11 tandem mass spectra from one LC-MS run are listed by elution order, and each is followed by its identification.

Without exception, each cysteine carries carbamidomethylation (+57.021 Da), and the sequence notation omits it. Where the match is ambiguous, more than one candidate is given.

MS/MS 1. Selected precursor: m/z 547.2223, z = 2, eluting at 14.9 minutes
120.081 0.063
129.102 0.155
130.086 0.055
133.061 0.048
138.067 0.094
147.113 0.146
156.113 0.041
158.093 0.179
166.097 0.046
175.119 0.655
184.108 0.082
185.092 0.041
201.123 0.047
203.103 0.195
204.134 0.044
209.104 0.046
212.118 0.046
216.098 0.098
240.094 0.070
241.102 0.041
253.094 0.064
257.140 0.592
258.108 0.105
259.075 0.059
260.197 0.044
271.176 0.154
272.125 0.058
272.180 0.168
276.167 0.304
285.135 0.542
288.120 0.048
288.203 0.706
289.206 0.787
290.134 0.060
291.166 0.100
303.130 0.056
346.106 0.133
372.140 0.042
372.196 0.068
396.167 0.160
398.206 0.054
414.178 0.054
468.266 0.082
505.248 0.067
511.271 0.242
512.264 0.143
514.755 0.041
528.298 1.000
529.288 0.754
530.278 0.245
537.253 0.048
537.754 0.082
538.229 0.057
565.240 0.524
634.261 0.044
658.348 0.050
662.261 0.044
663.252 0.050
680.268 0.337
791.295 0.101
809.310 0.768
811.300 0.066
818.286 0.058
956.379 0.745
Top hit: HFEDCETR (confident, 99%)
Identified fragments: y1 at 175.119; y2 at 276.167; y4 at 565.240; y5 at 680.268; y6 at 809.310; y7 at 956.379; b2 at 285.135; b3 at 414.178; b6 at 818.286; y1-NH3 at 158.093; y5-H2O at 662.261; y6-H2O at 791.295; b3-H2O at 396.167; a2 at 257.140; imm F at 120.081

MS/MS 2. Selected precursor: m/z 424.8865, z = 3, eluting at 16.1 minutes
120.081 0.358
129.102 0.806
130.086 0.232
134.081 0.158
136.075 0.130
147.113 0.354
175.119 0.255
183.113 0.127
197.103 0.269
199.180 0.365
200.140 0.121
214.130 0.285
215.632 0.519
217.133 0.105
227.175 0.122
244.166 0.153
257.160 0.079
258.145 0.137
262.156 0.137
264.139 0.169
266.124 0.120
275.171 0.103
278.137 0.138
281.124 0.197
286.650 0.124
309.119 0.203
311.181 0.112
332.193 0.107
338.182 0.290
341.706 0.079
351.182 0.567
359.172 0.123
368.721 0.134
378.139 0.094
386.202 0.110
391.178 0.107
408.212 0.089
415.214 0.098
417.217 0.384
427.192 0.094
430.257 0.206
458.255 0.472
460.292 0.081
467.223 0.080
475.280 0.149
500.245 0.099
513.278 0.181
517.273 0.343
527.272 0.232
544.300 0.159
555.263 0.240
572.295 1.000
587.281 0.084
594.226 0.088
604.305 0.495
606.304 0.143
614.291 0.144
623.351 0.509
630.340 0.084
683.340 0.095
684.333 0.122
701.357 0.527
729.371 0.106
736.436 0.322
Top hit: GRPFNPSNQQK (confident, 99%)
Identified fragments: y1 at 147.113; y2 at 275.171; y4 at 517.273; y5 at 604.305; y6 at 701.357; y6++ at 351.182; b2 at 214.130; b3 at 311.181; b4 at 458.255; b5 at 572.295; b5++ at 286.650; y1-H2O at 129.102; y1-NH3 at 130.086; y2-H2O at 257.160; y2-NH3 at 258.145; y3-NH3 at 386.202; y4-NH3 at 500.245; y5-NH3 at 587.281; y6-NH3 at 684.333; b2-NH3 at 197.103; b5-NH3 at 555.263; b5-NH3++ at 278.137; a4 at 430.257; a5 at 544.300; PFN internal at 359.172; PSNQ internal at 427.192; imm F at 120.081

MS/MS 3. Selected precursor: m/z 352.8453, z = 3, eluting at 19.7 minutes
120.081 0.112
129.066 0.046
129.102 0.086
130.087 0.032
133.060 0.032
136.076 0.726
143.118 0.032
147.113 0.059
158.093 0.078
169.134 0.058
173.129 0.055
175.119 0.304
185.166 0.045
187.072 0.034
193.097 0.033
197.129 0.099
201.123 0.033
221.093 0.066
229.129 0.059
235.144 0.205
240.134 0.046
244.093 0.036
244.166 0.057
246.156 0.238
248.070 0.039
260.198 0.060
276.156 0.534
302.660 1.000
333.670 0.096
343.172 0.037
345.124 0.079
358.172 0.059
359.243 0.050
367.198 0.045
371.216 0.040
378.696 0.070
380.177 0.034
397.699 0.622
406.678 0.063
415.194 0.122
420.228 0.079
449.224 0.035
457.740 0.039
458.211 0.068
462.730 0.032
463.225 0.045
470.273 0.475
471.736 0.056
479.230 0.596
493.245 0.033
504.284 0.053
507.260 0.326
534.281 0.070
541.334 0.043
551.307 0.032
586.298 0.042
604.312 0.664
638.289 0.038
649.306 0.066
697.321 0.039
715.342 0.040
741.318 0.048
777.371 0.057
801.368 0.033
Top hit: VYGADYGRR (confident, 99%)
Identified fragments: y1 at 175.119; y4 at 551.307; y4++ at 276.156; y5++ at 333.670; y7++ at 397.699; y8++ at 479.230; y1-NH3 at 158.093; y3-NH3 at 371.216; y4-NH3 at 534.281; y5-NH3 at 649.306; y7-NH3 at 777.371; a2 at 235.144; GA internal at 129.066; AD internal at 187.072; YG-CO internal at 193.097; YG internal at 221.093; GAD internal at 244.093; imm Y at 136.076

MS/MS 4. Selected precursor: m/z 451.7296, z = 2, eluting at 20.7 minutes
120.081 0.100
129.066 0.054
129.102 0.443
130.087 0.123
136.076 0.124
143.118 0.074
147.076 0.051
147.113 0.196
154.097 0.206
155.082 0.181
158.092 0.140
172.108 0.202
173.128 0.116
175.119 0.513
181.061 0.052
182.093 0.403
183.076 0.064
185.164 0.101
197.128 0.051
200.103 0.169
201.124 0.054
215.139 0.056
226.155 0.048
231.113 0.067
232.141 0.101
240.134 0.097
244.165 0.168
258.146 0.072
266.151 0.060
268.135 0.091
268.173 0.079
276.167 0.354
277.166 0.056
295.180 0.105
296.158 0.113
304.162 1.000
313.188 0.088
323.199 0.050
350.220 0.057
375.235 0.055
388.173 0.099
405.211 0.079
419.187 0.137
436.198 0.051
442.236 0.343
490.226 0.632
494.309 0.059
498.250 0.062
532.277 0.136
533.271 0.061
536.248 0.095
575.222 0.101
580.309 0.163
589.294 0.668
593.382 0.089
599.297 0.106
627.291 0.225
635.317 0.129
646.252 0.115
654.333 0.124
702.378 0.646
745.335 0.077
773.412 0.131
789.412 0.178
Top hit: (pyro)-QRVMETR (confident, 99%)
Identified fragments: y1 at 175.119; y2 at 276.167; y3 at 405.211; y4 at 536.248; y5 at 635.317; b4 at 498.250; b5 at 627.291; y1-NH3 at 158.092; y6-H2O at 773.412; a5 at 599.297

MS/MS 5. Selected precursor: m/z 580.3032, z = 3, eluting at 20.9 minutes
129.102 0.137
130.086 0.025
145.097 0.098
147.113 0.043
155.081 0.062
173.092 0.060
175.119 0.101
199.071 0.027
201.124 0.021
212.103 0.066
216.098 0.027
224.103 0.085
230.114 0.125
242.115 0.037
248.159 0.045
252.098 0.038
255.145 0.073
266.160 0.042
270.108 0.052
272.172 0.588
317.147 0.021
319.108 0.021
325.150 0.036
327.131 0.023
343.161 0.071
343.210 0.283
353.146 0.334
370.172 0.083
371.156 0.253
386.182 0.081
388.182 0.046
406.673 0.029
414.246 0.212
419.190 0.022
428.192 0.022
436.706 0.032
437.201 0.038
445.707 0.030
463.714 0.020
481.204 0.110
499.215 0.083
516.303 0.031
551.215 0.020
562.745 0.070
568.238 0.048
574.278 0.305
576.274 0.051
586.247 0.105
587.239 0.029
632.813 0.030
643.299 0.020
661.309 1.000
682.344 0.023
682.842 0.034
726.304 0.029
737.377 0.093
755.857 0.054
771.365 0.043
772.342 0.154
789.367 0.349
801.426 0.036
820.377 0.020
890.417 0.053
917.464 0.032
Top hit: HKWDNDRAQIVQTK (fairly confident, 90%)
Identified fragments: y1 at 147.113; y2 at 248.159; y12++ at 737.377; y13++ at 801.426; b2 at 266.160; b9++ at 576.274; b10++ at 632.813; b11++ at 682.344; y1-H2O at 129.102; y1-NH3 at 130.086; b11++ isotope at 682.842

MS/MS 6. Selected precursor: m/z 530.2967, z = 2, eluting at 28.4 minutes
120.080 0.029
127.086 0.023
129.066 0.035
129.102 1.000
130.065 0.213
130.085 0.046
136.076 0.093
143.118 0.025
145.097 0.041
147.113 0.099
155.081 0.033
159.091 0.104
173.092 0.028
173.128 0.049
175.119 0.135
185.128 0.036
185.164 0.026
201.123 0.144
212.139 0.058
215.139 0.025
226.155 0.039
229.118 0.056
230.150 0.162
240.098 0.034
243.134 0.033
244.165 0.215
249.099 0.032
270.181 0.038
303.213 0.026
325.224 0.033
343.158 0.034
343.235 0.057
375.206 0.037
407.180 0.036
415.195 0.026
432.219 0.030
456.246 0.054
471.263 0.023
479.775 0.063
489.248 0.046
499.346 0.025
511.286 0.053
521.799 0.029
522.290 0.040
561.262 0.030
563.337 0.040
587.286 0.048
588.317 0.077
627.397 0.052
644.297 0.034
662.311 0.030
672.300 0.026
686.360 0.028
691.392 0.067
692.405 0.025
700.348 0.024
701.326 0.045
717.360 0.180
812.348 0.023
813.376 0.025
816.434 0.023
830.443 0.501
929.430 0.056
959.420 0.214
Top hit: TKLEVNMPK (confident, 99%)
Identified fragments: y1 at 147.113; y2 at 244.165; y3 at 375.206; y4 at 489.248; y5 at 588.317; y6 at 717.360; y7 at 830.443; y8++ at 479.775; b2 at 230.150; b3 at 343.235; b7 at 816.434; y1-H2O at 129.102; y1-NH3 at 130.085; y2-H2O at 226.155; y8-NH3++ at 471.263; b2-H2O at 212.139; b3-H2O at 325.224; EVN internal at 343.158; LEVN internal at 456.246

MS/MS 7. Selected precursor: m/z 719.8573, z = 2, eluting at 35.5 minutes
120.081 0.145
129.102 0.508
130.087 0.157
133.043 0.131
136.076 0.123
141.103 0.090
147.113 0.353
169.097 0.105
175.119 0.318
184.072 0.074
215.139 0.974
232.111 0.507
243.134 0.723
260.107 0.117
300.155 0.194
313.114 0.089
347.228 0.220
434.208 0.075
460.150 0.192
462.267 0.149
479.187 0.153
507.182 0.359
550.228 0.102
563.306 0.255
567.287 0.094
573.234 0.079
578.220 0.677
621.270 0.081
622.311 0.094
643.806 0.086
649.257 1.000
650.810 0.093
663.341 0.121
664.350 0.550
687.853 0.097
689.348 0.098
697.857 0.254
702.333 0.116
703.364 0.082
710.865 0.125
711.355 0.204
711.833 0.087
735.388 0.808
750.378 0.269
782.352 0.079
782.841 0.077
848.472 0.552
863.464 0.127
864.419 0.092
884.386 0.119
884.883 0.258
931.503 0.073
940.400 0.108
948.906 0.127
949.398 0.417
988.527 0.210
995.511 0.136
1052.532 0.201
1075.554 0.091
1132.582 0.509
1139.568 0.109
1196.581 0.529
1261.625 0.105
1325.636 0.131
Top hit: IEGSGM(ox)LATTDSIK (confident, 99%)
Identified fragments: y1 at 147.113; y3 at 347.228; y5 at 563.306; y6 at 664.350; y7 at 735.388; y8 at 848.472; y9 at 995.511; y10 at 1052.532; y11 at 1139.568; y12 at 1196.581; y13 at 1325.636; b2 at 243.134; b3 at 300.155; y1-H2O at 129.102; y1-NH3 at 130.087; y9-CH4SO at 931.503; y10-CH4SO at 988.527; y12-CH4SO at 1132.582; y13-CH4SO at 1261.625; b6-H2O at 573.234; a2 at 215.139; precursor-H2O++ at 710.865; precursor-NH3++ at 711.355

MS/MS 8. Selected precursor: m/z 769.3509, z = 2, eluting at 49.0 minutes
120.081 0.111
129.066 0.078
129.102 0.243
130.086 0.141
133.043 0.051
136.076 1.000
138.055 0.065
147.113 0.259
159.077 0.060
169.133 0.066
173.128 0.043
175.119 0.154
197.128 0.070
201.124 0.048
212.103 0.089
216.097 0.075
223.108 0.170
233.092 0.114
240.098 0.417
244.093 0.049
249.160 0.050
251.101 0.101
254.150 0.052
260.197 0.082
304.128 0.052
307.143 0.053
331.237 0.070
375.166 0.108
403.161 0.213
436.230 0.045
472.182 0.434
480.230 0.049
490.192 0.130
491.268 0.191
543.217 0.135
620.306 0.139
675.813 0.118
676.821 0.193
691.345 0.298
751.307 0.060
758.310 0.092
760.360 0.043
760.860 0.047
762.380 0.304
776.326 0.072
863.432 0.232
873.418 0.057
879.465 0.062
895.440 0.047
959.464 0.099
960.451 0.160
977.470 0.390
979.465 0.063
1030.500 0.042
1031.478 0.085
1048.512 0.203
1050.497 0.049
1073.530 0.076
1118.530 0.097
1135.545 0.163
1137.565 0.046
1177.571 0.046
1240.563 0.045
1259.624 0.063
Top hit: (pyro)-QQYSANTAAECAIK (confident, 99%)
Identified fragments: y1 at 147.113; y2 at 260.197; y3 at 331.237; y4 at 491.268; y5 at 620.306; y6 at 691.345; y7 at 762.380; y8 at 863.432; y9 at 977.470; y10 at 1048.512; y11 at 1135.545; b2 at 240.098; b3 at 403.161; b4 at 490.192; b7 at 776.326; y1-H2O at 129.102; y1-NH3 at 130.086; y9-H2O at 959.464; y9-NH3 at 960.451; y9-H2O++ at 480.230; y10-H2O at 1030.500; y10-NH3 at 1031.478; y11-NH3 at 1118.530; b4-H2O at 472.182; b5-H2O at 543.217; b7-H2O at 758.310; a2 at 212.103; a3 at 375.166; SA internal at 159.077; NT internal at 216.097; YS-CO internal at 223.108; YS-H2O internal at 233.092; YS internal at 251.101; imm C(cam) at 133.043; imm Y at 136.076

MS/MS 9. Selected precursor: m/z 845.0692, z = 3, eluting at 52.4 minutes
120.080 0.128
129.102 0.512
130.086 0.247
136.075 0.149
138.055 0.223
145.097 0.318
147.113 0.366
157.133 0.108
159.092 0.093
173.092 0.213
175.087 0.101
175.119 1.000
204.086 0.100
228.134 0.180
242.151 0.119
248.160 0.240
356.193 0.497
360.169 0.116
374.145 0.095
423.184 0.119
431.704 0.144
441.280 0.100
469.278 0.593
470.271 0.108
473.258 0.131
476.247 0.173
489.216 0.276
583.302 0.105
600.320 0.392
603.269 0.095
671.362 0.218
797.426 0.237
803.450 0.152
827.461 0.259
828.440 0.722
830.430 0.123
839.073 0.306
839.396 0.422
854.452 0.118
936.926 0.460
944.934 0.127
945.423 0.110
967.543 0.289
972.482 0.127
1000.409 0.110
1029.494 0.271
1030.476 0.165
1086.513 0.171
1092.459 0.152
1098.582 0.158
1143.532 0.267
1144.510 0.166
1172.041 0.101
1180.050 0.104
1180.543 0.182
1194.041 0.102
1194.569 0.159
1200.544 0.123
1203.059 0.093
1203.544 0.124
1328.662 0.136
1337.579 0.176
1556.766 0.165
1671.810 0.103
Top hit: ALQNRVDGLMTEIDDRDDNNTK (confident, 99%)
Identified fragments: y1 at 147.113; y2 at 248.160; y4 at 476.247; y7++ at 431.704; y8++ at 489.216; y9 at 1092.459; y10++ at 603.269; b7 at 797.426; b8 at 854.452; b9 at 967.543; b10 at 1098.582; b11++ at 600.320; b12 at 1328.662; b14 at 1556.766; b15 at 1671.810; b18++ at 1029.494; b19++ at 1086.513; b20++ at 1143.532; b21++ at 1194.041; y1-H2O at 129.102; y1-NH3 at 130.086; y3-NH3++ at 173.092; y7-NH3++ at 423.184; a2 at 157.133; precursor-H2O+++ at 839.073; precursor-NH3+++ at 839.396; LQN internal at 356.193

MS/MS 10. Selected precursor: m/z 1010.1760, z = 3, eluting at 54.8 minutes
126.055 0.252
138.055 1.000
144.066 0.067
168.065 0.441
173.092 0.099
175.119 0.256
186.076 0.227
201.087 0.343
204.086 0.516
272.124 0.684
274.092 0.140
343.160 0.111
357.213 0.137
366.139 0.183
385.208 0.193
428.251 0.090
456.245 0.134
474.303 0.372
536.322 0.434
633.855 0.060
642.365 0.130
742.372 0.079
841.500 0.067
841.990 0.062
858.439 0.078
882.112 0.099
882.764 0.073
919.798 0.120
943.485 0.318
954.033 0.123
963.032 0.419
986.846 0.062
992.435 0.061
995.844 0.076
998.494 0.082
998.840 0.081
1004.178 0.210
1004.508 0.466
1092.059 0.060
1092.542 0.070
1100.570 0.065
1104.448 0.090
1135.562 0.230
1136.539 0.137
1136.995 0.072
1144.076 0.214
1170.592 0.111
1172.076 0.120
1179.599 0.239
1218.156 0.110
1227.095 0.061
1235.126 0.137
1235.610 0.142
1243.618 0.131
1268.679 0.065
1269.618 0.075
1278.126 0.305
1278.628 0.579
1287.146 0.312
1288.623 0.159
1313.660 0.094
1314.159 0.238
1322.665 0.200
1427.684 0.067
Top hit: AEALASQASCDNEIVSVPDRGRIDVVTR (confident, 99%)
Identified fragments: y1 at 175.119; y4 at 474.303; y9++ at 536.322; y11++ at 642.365; y15++ at 841.500; y17++ at 963.032; y19++ at 1100.570; y20++ at 1144.076; y21++ at 1179.599; y22++ at 1243.618; y23++ at 1287.146; y24++ at 1322.665; y25+++ at 919.798; y26+++ at 943.485; b2 at 201.087; b3 at 272.124; b4 at 385.208; b5 at 456.245; b8 at 742.372; b11 at 1104.448; b24++ at 1278.126; b27++ at 1427.684; y11-NH3++ at 633.855; y17-H2O++ at 954.033; y19-NH3++ at 1092.059; y20-NH3++ at 1135.562; y21-H2O++ at 1170.592; y22-NH3++ at 1235.126; y23-NH3++ at 1278.628; y24-H2O++ at 1313.660; y24-NH3++ at 1314.159; a2 at 173.092; a4 at 357.213; a5 at 428.251; precursor-H2O+++ at 1004.178; precursor-NH3+++ at 1004.508

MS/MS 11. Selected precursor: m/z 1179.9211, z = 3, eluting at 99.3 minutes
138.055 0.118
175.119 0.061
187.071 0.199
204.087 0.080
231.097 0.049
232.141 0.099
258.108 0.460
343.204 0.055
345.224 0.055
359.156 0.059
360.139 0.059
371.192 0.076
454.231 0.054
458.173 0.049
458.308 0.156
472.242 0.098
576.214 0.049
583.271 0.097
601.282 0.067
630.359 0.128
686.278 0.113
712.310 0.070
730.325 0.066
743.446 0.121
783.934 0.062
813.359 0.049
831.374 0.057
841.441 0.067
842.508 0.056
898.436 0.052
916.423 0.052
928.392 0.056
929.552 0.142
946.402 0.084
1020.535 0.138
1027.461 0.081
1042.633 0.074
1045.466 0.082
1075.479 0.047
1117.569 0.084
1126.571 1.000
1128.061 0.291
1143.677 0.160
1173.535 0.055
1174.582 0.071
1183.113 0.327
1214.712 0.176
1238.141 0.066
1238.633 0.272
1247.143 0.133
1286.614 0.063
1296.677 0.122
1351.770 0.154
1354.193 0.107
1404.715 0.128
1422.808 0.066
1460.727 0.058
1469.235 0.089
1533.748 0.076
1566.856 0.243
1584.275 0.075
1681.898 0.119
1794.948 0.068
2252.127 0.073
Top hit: GEALTEETDVQLPDNMIDGSAHATLSVLGDILGR (confident, 99%)
Identified fragments: y1 at 175.119; y2 at 232.141; y3 at 345.224; y4 at 458.308; y6 at 630.359; y7 at 743.446; y8 at 842.508; y9 at 929.552; y10 at 1042.633; y11 at 1143.677; y12 at 1214.712; y13 at 1351.770; y14 at 1422.808; y16 at 1566.856; y16++ at 783.934; y17 at 1681.898; y17++ at 841.441; y20++ at 1020.535; y22 at 2252.127; y22++ at 1126.571; y23++ at 1183.113; y24++ at 1247.143; y25++ at 1296.677; y26++ at 1354.193; y27++ at 1404.715; y28++ at 1469.235; y29++ at 1533.748; y30++ at 1584.275; b2 at 187.071; b3 at 258.108; b4 at 371.192; b5 at 472.242; b6 at 601.282; b7 at 730.325; b8 at 831.374; b9 at 946.402; b10 at 1045.466; b11 at 1173.535; b12 at 1286.614; y22-H2O++ at 1117.569; y24-H2O++ at 1238.141; y24-NH3++ at 1238.633; y28-NH3++ at 1460.727; b5-H2O at 454.231; b6-H2O at 583.271; b7-H2O at 712.310; b8-H2O at 813.359; b9-H2O at 928.392; b10-H2O at 1027.461; TE internal at 231.097; TEE internal at 360.139; PDNM internal at 458.173; PDNMID internal at 686.278

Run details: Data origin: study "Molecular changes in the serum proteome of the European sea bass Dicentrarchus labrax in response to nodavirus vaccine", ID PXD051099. The sample was taken from Dicentrarchus labrax. The sample: material: blood serum. Enzyme used for proteolysis: trypsin. MS instrument: Orbitrap Exploris 480.